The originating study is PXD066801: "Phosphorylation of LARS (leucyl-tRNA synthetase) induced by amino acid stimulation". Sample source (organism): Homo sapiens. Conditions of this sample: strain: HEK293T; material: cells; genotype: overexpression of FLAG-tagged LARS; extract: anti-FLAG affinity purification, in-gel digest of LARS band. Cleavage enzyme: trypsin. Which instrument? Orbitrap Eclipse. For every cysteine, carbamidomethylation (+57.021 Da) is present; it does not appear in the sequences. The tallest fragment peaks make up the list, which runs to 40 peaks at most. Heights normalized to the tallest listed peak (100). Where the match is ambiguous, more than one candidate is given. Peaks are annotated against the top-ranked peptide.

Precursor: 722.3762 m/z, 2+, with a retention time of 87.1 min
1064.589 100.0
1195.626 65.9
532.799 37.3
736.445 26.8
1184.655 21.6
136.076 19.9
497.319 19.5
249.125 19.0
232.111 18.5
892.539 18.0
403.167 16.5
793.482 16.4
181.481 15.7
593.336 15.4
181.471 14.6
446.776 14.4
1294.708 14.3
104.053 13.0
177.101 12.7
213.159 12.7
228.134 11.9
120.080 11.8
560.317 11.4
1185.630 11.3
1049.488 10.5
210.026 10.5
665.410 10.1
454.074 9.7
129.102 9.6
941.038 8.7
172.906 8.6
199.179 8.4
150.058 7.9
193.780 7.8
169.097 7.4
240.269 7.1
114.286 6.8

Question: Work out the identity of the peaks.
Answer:
1064.589,b_11
1195.626,b_12
532.799,b_11 2+
736.445,b_7
497.319,b_4
249.125,y_2
892.539,b_9
403.167,int VGDM
793.482,b_8
446.776,b_9 2+
1294.708,b_13
104.053,immonium M
228.134,b_2
665.410,b_6
150.058,y_1
169.097,int PA

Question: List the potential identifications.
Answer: {"LNRLPAAGVGDMVM": "99%"}

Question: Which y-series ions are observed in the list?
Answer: y1 and y2.

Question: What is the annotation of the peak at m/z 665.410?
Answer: m/z 665.410 represents b_6, namely the first 6 residues (LNRLPA), charge 1+.

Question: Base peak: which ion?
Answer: That peak, m/z 1064.589, is b_11: the first 11 residues (LNRLPAAGVGD), charge 1+.